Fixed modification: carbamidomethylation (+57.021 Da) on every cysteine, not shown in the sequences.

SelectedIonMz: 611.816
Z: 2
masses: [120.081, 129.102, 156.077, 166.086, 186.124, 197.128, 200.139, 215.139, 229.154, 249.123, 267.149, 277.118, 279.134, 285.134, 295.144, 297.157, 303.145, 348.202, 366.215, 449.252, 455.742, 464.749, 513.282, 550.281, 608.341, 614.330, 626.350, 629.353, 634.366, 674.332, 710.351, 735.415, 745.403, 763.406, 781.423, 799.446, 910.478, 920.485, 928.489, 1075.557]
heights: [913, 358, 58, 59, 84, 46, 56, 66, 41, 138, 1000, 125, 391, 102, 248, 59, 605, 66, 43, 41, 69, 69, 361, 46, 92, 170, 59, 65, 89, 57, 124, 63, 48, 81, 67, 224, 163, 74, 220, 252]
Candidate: FFEGKTPIHF - 99%
Bonds covered: 7 of 9
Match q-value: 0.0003
Protein match: Small Nuclear RNA (snRNA) Associated protein (sna-2, Q94050)
Protein positions: 160-169
Taxon: Caenorhabditis elegans
Precursor neutral mass: 1221.617 Da
What each peak is:
F immonium	120.081
y1	166.086
internal GK	186.124
internal FE-CO	249.123
a2	267.149
internal FE	277.118
y2-H2O	285.134
b2	295.144
y2	303.145
internal PIH	348.202
internal TPIH	449.252
y8-H2O++	455.742
y8++	464.749
y4	513.282
y5	614.330
b6	710.351
y7	799.446
y8-H2O	910.478
b8	920.485
y8	928.489
y9	1075.557

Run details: The sample is from Caenorhabditis elegans. Cleavage enzyme: chymotrypsin.